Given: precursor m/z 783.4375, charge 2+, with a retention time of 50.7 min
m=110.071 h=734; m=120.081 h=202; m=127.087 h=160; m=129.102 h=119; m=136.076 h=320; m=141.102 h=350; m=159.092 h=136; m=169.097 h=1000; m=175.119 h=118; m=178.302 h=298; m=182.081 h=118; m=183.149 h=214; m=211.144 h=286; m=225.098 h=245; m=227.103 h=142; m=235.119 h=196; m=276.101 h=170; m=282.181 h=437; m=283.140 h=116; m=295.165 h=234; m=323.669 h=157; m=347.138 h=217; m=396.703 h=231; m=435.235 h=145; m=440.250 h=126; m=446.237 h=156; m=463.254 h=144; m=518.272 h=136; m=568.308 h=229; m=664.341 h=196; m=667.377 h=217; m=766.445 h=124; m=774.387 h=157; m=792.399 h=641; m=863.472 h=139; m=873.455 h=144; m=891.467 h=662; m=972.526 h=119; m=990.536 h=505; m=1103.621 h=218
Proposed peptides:
* HSPLTQQVVLPAIY (99%)
PTMs: none
Formula: C73H116N18O20
Calculated mass: 1564.8613 Da
Intensity explained: 79%
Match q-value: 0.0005
From protein: Cryptocyanin (O3P69_003807, A0AAW0UFM7)
Stretches of unproven order: H1-S2, P3-L4, T5-Q6, P11-A12
Ions assigned: imm H (110.071), imm Y (136.076), int PA-CO (141.102), int PA (169.097), y1 (182.081), int PL-CO (183.149), int PL (211.144), b2 (225.098), int LPA (282.181), y2 (295.165), b7^2 (396.703), b4 (435.235), int PLTQ (440.250), b8^2 (446.237), y4 (463.254), b5-H2O (518.272), int PLTQQ (568.308), b6 (664.341), int PLTQQV (667.377), b7-H2O (774.387), b7 (792.399), a8 (863.472), b8-H2O (873.455), b8 (891.467), b9-H2O (972.526), b9 (990.536), b10 (1103.621)

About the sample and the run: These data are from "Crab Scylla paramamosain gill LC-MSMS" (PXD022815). The sample was sourced from Scylla paramamosain. Digestion enzyme: trypsin. MS/MS on Orbitrap Fusion Lumos, fragmentation by HCD.